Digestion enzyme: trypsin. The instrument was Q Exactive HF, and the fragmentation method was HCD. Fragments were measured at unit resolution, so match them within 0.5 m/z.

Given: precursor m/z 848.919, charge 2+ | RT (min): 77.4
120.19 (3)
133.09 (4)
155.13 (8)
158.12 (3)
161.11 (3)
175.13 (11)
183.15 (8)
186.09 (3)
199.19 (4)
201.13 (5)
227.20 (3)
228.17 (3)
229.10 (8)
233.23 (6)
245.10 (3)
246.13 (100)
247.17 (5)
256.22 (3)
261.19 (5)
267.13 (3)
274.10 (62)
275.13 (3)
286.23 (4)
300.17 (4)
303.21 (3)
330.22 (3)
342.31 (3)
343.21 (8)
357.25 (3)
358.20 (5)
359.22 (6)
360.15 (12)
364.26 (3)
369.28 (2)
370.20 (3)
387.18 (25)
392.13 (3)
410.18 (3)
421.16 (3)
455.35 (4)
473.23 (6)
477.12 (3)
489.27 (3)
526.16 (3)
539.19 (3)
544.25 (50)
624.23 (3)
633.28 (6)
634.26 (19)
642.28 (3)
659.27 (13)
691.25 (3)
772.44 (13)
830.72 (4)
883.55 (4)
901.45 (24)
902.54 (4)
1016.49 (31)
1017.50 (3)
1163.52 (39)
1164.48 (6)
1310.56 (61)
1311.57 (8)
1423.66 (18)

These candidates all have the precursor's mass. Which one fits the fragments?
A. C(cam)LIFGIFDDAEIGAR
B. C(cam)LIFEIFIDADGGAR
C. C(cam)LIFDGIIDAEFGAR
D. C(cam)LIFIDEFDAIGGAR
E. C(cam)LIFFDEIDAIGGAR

E, C(cam)LIFFDEIDAIGGAR.

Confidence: 99%
Annotated peaks: 246.13 [y(2) or a(2)], 274.10 [b(2)], 1310.56 [y(12)], 544.25 [y(6)], 1163.52 [y(11)], 1016.49 [y(10)], 387.18 [b(3)], 901.45 [y(9)], 1423.66 [y(13)], 659.27 [y(7)], 772.44 [y(8)], 360.15 [y(4)], 175.13 [y(1)], 229.10 [y(2)-NH3], 1311.57 [y(12) M+1], 343.21 [y(4)-NH3], 359.22 [a(3)], 1164.48 [y(11) M+1], 473.23 [y(5)], 133.09 [a(1)], 883.55 [y(9)-H2O], 902.54 [y(9) M+1], 330.22 [y(7)²⁺], 120.19 [imm F], 1017.50 [y(10) M+1], 256.22 [b(2)-H2O], 303.21 [y(3)], 642.28 [y(7)-NH3], 158.12 [y(1)-NH3], 369.28 [b(3)-H2O]